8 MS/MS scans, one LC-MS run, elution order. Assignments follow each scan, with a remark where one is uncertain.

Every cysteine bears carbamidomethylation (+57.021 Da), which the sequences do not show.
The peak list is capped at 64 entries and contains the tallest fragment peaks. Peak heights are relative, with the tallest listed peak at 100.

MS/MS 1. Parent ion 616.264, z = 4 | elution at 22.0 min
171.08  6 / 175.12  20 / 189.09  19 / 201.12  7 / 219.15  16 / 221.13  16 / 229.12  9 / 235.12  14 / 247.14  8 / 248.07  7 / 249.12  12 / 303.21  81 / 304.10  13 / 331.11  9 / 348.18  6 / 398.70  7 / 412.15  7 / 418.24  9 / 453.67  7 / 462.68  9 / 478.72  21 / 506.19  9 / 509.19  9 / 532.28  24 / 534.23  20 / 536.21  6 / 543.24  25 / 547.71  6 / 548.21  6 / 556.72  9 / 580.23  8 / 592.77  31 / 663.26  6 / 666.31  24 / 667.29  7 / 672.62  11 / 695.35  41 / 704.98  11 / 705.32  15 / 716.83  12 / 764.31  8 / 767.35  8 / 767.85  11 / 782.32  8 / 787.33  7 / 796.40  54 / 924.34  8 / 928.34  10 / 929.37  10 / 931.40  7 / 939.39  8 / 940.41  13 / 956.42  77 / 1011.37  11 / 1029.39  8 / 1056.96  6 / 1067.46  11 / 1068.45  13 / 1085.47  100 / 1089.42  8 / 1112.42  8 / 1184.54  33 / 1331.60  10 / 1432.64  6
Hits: no peptide assigned

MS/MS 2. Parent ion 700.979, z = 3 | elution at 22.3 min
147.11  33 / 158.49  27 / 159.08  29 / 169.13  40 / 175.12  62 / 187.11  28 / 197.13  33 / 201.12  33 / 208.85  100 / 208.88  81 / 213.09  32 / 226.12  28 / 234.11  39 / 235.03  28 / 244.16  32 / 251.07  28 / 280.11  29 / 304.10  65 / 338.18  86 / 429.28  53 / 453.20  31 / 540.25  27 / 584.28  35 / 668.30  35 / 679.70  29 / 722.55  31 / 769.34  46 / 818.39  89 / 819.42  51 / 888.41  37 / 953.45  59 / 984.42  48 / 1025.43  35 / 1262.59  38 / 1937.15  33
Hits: none found

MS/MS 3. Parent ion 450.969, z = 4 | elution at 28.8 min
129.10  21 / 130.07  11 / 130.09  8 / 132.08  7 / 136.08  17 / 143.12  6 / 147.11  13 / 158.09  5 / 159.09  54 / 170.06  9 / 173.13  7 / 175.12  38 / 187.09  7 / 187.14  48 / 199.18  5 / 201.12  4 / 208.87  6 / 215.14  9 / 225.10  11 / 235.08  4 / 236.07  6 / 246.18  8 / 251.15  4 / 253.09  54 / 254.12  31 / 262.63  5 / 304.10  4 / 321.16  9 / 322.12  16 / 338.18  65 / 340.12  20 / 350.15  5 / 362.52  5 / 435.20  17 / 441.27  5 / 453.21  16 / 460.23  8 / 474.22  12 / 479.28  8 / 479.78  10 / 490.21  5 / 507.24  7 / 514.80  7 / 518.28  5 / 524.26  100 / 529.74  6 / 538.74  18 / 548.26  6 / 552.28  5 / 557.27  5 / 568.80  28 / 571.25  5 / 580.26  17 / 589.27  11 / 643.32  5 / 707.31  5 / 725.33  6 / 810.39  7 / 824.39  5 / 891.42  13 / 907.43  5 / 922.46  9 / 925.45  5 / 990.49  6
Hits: none found

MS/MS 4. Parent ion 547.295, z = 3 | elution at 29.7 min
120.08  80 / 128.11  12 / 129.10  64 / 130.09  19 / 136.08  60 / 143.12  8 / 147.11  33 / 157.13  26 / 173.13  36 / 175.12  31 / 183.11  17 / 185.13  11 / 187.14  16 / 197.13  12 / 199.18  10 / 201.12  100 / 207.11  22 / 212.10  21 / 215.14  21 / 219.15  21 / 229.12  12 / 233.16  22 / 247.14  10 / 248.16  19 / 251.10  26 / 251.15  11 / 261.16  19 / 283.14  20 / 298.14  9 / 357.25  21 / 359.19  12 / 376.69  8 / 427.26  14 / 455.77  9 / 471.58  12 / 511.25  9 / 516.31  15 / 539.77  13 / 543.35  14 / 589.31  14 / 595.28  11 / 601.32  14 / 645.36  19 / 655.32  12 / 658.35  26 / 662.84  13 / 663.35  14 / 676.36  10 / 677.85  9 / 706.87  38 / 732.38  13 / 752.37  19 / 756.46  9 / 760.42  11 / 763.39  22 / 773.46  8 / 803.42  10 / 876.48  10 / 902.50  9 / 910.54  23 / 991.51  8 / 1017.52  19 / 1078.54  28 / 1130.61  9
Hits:
#1 VQNPALFGSYM(+15.99)IRK, 0.60
#2 none of these, 0.40
Peaks accounted for:
- 120.08: imm. F
- 129.10: y(1)-H2O
- 130.09: y(1)-NH3
- 136.08: imm. Y
- 147.11: y(1)
- 283.14: internal NPA
- 471.58: y(12)+++
- 601.32: y(10)++
- 706.87: y(12)++
- 1017.52: y(8)
- 1130.61: y(9)

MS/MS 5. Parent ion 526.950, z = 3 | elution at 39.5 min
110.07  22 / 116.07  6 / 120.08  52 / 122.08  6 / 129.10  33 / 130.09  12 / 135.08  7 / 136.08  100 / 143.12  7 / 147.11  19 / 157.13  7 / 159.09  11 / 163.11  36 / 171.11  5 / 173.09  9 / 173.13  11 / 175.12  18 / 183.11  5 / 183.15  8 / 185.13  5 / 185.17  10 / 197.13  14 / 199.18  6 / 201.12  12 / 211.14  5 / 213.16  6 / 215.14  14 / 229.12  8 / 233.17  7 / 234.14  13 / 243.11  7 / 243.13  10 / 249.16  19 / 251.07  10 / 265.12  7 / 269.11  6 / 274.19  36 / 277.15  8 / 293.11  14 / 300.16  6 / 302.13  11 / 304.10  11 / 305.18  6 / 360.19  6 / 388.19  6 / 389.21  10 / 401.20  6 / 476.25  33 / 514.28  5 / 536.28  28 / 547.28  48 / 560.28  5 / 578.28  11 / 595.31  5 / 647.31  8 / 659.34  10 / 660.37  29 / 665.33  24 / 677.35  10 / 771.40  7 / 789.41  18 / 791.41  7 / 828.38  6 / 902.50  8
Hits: no reliable match

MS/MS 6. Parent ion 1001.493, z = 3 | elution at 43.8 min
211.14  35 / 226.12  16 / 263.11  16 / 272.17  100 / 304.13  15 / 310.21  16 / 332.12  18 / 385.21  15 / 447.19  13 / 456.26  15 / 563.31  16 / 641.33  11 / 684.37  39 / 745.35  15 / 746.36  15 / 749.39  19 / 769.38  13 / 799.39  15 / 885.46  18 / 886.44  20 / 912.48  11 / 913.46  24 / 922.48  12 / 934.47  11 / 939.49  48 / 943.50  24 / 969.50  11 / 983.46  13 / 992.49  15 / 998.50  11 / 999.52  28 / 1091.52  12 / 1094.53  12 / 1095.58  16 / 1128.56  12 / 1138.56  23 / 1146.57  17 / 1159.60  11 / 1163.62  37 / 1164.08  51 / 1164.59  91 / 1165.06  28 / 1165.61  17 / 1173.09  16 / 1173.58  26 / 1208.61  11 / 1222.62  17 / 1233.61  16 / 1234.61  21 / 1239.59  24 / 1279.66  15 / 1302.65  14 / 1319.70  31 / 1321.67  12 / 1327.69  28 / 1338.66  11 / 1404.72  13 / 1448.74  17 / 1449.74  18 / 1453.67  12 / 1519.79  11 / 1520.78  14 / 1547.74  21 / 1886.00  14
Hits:
#1 DSFPLVWEQPLKGETFELHWSITDK, 0.90
Theoretical neutral mass: 3001.4862 Da
Peaks accounted for:
- 332.12: b(3)-H2O
- 447.19: b(4)
- 563.31: y(5)
- 641.33: b(6)-H2O
- 749.39: y(6)
- 886.44: y(7)
- 999.52: y(8)
- 1128.56: y(9)
- 1164.08: y(19)-NH3++
- 1164.59: y(19)-NH3++ iso1

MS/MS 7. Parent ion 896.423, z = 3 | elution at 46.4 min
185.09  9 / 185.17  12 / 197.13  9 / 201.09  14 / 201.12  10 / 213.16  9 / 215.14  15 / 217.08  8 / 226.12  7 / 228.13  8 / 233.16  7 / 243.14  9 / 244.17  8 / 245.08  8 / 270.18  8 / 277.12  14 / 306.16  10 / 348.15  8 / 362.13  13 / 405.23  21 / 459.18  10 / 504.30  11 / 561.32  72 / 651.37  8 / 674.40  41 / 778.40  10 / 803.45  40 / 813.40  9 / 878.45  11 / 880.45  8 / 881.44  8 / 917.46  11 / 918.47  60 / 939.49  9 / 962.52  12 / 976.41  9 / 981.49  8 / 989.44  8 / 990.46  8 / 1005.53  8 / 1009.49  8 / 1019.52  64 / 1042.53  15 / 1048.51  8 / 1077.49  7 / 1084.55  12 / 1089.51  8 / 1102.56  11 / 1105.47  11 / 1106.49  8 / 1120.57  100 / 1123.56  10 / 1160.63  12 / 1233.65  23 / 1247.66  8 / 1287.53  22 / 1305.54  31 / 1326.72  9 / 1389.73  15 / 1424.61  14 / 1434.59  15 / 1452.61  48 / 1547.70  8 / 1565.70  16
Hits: unassigned
Seems to contain ions of: EAFELFDHDGSGFITTDEIGVVMR (3+), giving b(2) 201.09, y(2) 306.16, b(3) 348.15, y(3) 405.23, y(5) 561.32, y(6) 674.40, y(7) 803.45, y(8) 918.47, y(9) 1019.52, y(10) 1120.57, y(11) 1233.65, b(12) 1305.54, b(13) 1452.61, b(14) 1565.70

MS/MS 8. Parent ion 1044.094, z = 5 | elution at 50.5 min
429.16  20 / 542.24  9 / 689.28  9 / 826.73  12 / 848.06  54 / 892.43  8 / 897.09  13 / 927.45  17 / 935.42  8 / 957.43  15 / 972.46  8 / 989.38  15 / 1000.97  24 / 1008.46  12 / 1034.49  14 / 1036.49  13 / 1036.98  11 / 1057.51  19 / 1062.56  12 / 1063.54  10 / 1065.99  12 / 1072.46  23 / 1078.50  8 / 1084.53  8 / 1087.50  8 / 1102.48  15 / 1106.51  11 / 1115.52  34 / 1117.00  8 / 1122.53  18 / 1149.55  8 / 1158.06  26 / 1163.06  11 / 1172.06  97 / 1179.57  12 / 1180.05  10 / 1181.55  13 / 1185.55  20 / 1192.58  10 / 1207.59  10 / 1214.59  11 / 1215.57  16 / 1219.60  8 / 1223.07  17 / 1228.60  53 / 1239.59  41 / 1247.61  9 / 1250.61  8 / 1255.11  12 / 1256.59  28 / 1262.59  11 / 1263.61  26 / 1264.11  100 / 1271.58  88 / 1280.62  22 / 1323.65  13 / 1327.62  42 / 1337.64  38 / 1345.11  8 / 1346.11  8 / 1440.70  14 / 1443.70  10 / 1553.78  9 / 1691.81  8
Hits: none found

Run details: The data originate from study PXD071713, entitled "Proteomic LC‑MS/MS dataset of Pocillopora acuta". The material is from Pocillopora acuta. The study asks which coral proteins change at the onset of metamorphosis, from swimming planula to the metamorphosis-committed settler (stage 4). Pools of larvae from distinct brooding Pocillopora acuta parent colonies were sampled at both stages to consider maternal carry-over effects. Recorded for this sample: material: whole larvae (pool of 10); time: stage 4 settler. Cleavage enzyme: trypsin. Run on Q Exactive HF, fragmented with HCD.